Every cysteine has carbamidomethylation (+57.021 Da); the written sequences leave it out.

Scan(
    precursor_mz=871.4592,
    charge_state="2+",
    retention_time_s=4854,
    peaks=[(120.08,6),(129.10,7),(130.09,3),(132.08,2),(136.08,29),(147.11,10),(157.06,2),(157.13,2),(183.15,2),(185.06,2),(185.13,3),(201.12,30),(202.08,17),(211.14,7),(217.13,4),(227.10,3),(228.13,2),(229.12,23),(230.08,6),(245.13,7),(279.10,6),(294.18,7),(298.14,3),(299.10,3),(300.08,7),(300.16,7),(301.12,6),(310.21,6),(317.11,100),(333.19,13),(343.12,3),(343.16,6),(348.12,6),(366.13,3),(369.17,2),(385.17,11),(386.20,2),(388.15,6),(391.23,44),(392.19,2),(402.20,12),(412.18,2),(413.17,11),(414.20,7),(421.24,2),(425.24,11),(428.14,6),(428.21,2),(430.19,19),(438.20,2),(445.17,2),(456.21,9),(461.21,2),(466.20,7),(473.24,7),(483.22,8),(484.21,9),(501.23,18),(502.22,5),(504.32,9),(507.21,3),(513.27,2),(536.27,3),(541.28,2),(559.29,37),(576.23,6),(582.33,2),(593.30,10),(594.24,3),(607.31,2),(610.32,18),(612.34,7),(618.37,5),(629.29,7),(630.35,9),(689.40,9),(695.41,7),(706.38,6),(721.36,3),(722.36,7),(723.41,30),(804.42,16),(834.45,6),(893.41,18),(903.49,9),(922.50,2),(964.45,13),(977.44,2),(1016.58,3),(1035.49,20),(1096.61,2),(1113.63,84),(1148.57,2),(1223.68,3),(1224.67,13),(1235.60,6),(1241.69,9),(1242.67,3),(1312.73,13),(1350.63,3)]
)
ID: SNDLAQPLVDANIPFK
Posterior probability: 99%
Monoisotopic mass: 1740.9046 Da
Bonds covered: 14 of 15
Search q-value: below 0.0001
From protein: UspA domain-containing protein (LOC101265203, A0A3Q7FDE7)
Residues: 135-150
Precursor neutral mass: 1740.904 Da
Order not fixed by the main ion series: S1-N2
Peaks accounted for:
120.08  Imm-F
129.10  y1-H2O+
130.09  y1-NH3+
147.11  y1+
157.13  LA-CO internal
183.15  PL-CO internal
185.06  b2-NH3+
185.13  LA internal
202.08  b2+
211.14  PL internal
217.13  PF-CO internal
228.13  NI internal
230.08  ND internal
245.13  PF internal
294.18  y2+
299.10  b3-H2O+
300.08  b3-NH3+
300.16  DLA internal
301.12  DAN internal
310.21  PLV internal
317.11  b3+
343.16  NDL internal
391.23  y3+
402.20  a4+
412.18  b4-H2O+
413.17  b4-NH3+
414.20  NDLA internal
425.24  PLVD internal
428.21  DLAQ internal
430.19  b4+
473.24  a5+
483.22  b5-H2O+
484.21  b5-NH3+
501.23  b5+
504.32  y4+
610.32  PLVDAN internal
612.34  y11-H2O++
618.37  y5+
629.29  b6+
689.40  y6+
804.42  y7+
903.49  y8+
1016.58  y9+
1096.61  y10-NH3+
1113.63  y10+
1223.68  y11-H2O+
1224.67  y11-NH3+
1241.69  y11+
1312.73  y12+
Another precursor seems to contribute: DLYDSIAAGNYPEWK, charge 2, m/z 871.41; its peaks: b2+ 229.12, y2+ 333.19, b4+ 507.21, y4+ 559.29, b5+ 594.24, y7+ 893.41, y8+ 964.45, y9+ 1035.49, y10+ 1148.57, y11+ 1235.60, y12+ 1350.63

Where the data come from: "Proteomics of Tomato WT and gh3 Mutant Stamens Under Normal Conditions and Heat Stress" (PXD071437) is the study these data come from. In terms of species, the sample is from Solanum lycopersicum. Sample details: strain: Micro-Tom; material: stamens from 10 mm floral buds. Enzyme used for proteolysis: trypsin. The spectra were recorded on Q Exactive.